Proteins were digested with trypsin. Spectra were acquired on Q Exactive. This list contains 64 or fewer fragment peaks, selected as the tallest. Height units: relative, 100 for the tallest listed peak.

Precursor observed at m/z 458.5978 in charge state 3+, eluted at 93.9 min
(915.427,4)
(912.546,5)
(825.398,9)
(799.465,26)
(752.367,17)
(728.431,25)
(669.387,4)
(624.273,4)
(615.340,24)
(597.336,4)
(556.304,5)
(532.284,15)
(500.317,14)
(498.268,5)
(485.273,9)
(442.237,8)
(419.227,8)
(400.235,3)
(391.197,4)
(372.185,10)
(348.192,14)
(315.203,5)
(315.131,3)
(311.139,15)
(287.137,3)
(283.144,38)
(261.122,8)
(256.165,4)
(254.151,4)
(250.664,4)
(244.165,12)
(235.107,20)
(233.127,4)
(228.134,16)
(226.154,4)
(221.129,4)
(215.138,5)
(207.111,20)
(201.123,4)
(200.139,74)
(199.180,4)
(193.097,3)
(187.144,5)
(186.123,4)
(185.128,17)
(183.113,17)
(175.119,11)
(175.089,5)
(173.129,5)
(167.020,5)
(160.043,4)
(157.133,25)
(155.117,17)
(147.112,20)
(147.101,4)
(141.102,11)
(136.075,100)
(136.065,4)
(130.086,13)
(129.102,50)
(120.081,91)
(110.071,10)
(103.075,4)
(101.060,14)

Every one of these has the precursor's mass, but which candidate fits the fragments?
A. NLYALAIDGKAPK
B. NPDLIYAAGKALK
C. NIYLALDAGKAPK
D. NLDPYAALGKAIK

Option: A; peptide: NLYALAIDGKAPK. Matched b and y ions by option: 12 for A, 1 for B, 9 for C and 2 for D.

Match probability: 99%
Fragment assignments:
- 129.102: y1-H2O
- 130.086: y1-NH3
- 136.075: imm. Y
- 147.112: y1
- 200.139: a2
- 226.154: y2-H2O
- 228.134: b2
- 244.165: y2
- 250.664: y5++
- 256.165: internal ALA
- 315.203: y3
- 348.192: internal LYA
- 372.185: internal DGKA
- 391.197: b3
- 400.235: y8++
- 419.227: internal YALA
- 500.317: y5
- 597.336: y6-H2O
- 615.340: y6
- 728.431: y7
- 799.465: y8
- 912.546: y9